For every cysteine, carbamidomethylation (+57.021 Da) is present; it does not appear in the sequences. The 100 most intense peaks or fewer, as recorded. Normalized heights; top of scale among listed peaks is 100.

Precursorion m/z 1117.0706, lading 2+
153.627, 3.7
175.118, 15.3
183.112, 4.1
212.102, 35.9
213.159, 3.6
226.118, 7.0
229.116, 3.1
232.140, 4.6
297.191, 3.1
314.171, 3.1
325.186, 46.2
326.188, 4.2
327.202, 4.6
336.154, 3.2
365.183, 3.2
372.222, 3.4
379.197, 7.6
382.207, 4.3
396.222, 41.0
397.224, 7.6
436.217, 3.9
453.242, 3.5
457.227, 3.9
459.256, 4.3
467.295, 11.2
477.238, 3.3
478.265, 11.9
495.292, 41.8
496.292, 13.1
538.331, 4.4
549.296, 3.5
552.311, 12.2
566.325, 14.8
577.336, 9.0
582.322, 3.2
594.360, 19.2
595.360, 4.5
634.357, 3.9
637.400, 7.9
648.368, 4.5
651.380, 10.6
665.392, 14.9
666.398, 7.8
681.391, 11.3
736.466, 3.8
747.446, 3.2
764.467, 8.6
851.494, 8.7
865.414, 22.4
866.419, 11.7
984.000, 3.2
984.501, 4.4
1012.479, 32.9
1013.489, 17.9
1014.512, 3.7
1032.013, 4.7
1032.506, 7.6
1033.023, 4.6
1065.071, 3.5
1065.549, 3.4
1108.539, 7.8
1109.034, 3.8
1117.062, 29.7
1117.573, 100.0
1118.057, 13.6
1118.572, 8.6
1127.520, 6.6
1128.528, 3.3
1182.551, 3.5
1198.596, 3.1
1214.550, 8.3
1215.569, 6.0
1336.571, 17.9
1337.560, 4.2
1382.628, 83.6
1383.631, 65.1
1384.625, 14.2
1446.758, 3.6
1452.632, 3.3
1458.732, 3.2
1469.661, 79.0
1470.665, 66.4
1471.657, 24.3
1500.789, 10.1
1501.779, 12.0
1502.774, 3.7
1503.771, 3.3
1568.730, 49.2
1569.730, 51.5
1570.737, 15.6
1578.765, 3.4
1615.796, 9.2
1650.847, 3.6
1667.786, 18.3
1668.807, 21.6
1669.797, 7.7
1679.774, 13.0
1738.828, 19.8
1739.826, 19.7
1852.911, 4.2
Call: AVPNLAVVSPASDFPGYASSAGR
Certainty: almost certain
Precursor mass error: +4.1 ppm
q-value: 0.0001
Order not shown by the fragments: A1-V2, P3-N4, P10-A11, P15-A18, S19-A21
What each peak is: y1 (175.12), internal-PN (212.10), y2 (232.14), internal-PNL (325.19), internal-PNL iso1 (326.19), b4-NH3 (365.18), b4 (382.21), internal-PNLA (396.22), internal-PNLA iso1 (397.22), a5 (467.30), y5 (477.24), b5-NH3 (478.27), b5 (495.29), b5 iso1 (496.29), a6 (538.33), b6-NH3 (549.30), b6 (566.33), internal-PNLAVV (594.36), internal-PNLAVV iso1 (595.36), a7 (637.40), b7-NH3 (648.37), b7 (665.39), b7 iso1 (666.40), a8 (736.47), b8-NH3 (747.45), b8 (764.47), b9 (851.49), y9 (865.41), y9 iso1 (866.42), y10 (1012.48), y10 iso1 (1013.49), y21²⁺ (1032.01), y21²⁺ iso1 (1032.51), parent-NH3²⁺ (1108.54), parent-NH3²⁺ iso1 (1109.03), parent²⁺ (1117.06), y11 (1127.52), y11 iso1 (1128.53), y12 (1214.55), y14 (1382.63), y14 iso1 (1383.63), y14 iso2 (1384.63), y15-NH3 (1452.63), y15 (1469.66), y15 iso1 (1470.67), y15 iso2 (1471.66), y16 (1568.73), y16 iso1 (1569.73), y16 iso2 (1570.74), y17 (1667.79), b17-NH3 (1668.81), b17-NH3 iso1 (1669.80), y18 (1738.83), y18 iso1 (1739.83)

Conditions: Experimental condition: organism: cyanobacterial consortium (Candidatus Phormidium alkaliphilum with heterotrophic bacteria); material: cell pellet; treatment: 13C-bicarbonate (2% 13C); setting: stirred photobioreactor, 16:8 h light:dark. The protein sample was treated with trypsin for digestion. Precursors were fragmented using HCD; instrument: Q Exactive.